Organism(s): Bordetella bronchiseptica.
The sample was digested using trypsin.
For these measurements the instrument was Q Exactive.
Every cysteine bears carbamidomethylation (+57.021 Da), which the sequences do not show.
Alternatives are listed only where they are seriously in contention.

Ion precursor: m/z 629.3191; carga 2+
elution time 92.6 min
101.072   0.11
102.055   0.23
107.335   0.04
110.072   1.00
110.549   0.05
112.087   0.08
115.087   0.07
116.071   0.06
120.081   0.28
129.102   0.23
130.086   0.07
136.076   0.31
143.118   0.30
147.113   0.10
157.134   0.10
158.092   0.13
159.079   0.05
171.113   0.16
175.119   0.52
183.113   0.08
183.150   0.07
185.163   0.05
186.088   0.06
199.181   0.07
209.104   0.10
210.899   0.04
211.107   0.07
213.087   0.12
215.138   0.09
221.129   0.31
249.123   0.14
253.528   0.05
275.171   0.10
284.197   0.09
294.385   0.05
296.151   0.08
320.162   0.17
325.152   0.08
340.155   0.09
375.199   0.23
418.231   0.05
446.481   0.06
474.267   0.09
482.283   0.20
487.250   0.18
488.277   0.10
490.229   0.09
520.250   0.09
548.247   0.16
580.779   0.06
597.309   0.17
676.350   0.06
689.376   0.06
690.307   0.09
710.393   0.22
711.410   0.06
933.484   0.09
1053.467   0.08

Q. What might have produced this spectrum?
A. (-17.03)-QVEAHLDGHLR
Conf.: 99%

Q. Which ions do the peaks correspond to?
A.
Q immonium	101.072
E immonium	102.055
H immonium	110.072
R-NH3 immonium	112.087
y1-NH3	158.092
y1	175.119
a2	183.113
b2	211.107
b3	340.155
y4	482.283
a5	520.250
b5	548.247
y5	597.309
y6	710.393

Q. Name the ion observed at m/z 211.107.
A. m/z 211.107: b2, the first 2 residues (QV), charge 1+.

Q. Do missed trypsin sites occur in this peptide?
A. Missed sites: 0.